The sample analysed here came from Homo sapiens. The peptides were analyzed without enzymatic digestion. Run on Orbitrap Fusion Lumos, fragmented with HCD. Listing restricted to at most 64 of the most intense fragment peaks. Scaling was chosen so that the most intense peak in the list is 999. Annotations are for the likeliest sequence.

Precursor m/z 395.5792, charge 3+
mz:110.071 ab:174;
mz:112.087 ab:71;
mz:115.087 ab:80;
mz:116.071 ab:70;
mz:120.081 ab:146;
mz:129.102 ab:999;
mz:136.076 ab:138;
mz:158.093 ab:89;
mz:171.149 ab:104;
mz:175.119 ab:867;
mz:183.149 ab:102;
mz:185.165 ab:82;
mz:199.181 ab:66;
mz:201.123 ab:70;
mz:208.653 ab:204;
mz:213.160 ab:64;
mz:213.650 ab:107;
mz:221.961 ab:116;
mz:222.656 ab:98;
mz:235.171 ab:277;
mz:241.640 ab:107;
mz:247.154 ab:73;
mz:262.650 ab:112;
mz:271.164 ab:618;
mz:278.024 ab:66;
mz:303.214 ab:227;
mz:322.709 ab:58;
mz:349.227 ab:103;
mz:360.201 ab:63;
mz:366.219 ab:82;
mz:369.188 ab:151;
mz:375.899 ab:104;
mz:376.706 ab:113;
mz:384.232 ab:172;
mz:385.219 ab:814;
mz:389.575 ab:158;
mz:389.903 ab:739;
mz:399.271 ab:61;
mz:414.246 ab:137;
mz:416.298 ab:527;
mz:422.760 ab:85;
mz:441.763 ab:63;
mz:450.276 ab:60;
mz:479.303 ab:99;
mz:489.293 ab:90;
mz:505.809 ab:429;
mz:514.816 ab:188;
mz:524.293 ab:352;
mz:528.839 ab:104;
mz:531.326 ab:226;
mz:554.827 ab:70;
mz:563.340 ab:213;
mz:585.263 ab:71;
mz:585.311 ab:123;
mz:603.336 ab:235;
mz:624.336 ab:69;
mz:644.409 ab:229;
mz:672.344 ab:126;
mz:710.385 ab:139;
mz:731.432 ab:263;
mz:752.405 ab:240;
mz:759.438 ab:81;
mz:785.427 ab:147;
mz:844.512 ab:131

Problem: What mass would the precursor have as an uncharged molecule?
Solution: 1183.716 Da, calculated as (m/z − 1.00728) × 3.

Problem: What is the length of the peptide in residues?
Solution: Residue count: 9.

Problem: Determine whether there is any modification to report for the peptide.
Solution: None.

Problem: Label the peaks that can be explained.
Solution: 175.119 y1 +R; 303.214 y2 +K; 416.298 y3 +L; 208.653 y3++; 531.326 y4 +D; 644.409 y5 +I; 322.709 y5++; 759.438 y6 +D; 514.816 y8++ +IR; 213.650 b3++ +RIR; 271.164 b4++ +D; 385.219 b6++ +ID; 441.763 b7++ +L; 505.809 b8++ +K; 158.093 y1-NH3; 399.271 y3-NH3; 524.293 b4-NH3; 262.650 b4-NH3++; 752.405 b6-NH3; 376.706 b6-NH3++; 389.575 precursor-H2O+++; 389.903 precursor-NH3+++; 112.087 immonium R-NH3

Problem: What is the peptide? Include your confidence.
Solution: RIRDIDLKR, 99%
Likely interfering peptide: KVLIKNWKR/3 at m/z 395.59, with 489.293 y3; 603.336 y4; 731.432 y5; 844.512 y6